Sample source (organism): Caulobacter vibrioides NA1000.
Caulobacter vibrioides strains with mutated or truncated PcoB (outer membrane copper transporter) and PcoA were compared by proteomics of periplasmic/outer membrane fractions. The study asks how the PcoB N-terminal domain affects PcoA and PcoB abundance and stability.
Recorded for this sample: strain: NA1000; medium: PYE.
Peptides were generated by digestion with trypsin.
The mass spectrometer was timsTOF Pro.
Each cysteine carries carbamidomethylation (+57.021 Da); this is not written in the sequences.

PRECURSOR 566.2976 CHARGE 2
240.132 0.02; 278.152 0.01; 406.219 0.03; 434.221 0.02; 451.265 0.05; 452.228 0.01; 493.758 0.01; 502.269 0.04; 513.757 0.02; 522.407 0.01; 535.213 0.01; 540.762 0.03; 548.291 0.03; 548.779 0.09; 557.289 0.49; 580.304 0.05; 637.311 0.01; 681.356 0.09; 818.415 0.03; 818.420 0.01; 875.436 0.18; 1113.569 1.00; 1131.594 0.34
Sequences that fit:
1. QKGHTELYR (firm)
Theoretical neutral mass: 1130.5833 Da
Intensity explained: 50%
Bonds covered: 6 of 8
Labelled peaks:
b2-NH3: 240.132
y3: 451.265
y8-NH3^2: 493.758
y8^2: 502.269
p-H2O^2: 557.289
y4: 580.304
y5: 681.356
y6: 818.415
y7: 875.436
p: 1131.594